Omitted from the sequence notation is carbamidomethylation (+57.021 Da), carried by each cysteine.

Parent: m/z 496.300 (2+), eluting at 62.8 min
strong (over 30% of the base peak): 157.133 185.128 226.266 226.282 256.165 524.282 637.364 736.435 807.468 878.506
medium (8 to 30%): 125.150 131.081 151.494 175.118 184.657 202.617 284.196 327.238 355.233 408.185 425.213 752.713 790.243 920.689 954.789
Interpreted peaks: y(1) +R 175.118; y(3) +YS 425.213; y(4) +V 524.282; y(5) +L 637.364; y(6) +V 736.435; y(7) +A 807.468; y(8) +A 878.506; b(2) +LA 185.128; b(3) +A 256.165; b(4) +V 355.233; y(3)-NH3 408.185; a(2) 157.133; a(4) 327.238; int(AVL) 284.196
Top hit: LAAVLVYSR, probability 0.99
Modified residues: none | Theoretical neutral mass: 990.5862 Da | Share of listed intensity explained: 71% | From protein: Uncharacterized protein (CHLRE_14g616700v5, A0A2K3CXM6) | Location: 602-610 | Taxon: Chlamydomonas reinhardtii | Order not shown by the fragments: Y7-S8

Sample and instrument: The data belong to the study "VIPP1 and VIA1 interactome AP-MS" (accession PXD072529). Species in the dataset: Synechocystis sp. PCC 6803 and Chlamydomonas reinhardtii. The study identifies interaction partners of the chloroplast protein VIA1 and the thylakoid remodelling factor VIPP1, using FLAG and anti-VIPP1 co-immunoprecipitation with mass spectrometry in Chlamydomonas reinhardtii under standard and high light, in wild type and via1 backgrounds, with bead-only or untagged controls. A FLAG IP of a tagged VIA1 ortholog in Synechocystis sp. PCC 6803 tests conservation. Conditions of this sample: extract: co-immunoprecipitation eluate, in-gel trypsin digest. Digestion was done with trypsin. The spectra were recorded with HCD fragmentation.